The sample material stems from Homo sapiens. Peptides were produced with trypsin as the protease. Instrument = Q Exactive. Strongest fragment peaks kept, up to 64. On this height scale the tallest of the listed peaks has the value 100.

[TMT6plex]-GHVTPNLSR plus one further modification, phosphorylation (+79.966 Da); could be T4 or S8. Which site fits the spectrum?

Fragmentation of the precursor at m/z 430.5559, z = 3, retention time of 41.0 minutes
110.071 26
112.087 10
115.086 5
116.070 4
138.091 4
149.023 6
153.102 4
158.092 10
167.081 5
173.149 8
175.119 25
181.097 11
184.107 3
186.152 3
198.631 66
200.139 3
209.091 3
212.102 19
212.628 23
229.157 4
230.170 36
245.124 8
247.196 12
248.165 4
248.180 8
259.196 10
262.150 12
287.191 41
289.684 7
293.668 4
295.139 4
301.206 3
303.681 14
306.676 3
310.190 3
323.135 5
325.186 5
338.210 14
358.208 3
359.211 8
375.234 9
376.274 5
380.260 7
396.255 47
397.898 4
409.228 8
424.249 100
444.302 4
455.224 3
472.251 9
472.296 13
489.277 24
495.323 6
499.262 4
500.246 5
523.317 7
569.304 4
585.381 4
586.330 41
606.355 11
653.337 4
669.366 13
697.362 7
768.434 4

Modification site T4, peptide [TMT6plex]-GHVT[Phospho]PNLSR. Ion(s) y2 at 262.150, y4 at 489.277 and y5 at 586.330: match for T4, no match for S8.

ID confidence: confident, 99%
Fragment annotation:
| m/z | ion |
|---|---|
| 110.071 | imm H |
| 112.087 | imm R-NH3 |
| 158.092 | y1-NH3 |
| 175.119 | y1 |
| 184.107 | internal PN-CO |
| 212.102 | internal PN |
| 212.628 | b2++ |
| 230.170 | tag ion |
| 245.124 | y2-NH3 |
| 259.196 | a1 |
| 262.150 | y2 |
| 287.191 | b1 |
| 293.668 | y5++ |
| 303.681 | b4-H3PO4++ |
| 325.186 | internal PNL |
| 358.208 | y3-NH3 |
| 375.234 | y3 |
| 396.255 | a2 |
| 397.898 | prec-H3PO4+++ |
| 409.228 | b6-H3PO4++ |
| 424.249 | b2 |
| 472.251 | y4-NH3 |
| 489.277 | y4 |
| 495.323 | a3 |
| 523.317 | b3 |
| 569.304 | y5-NH3 |
| 586.330 | y5 |
| 606.355 | b4-H3PO4 |
| 669.366 | y6-H3PO4 |
| 768.434 | y7-H3PO4 |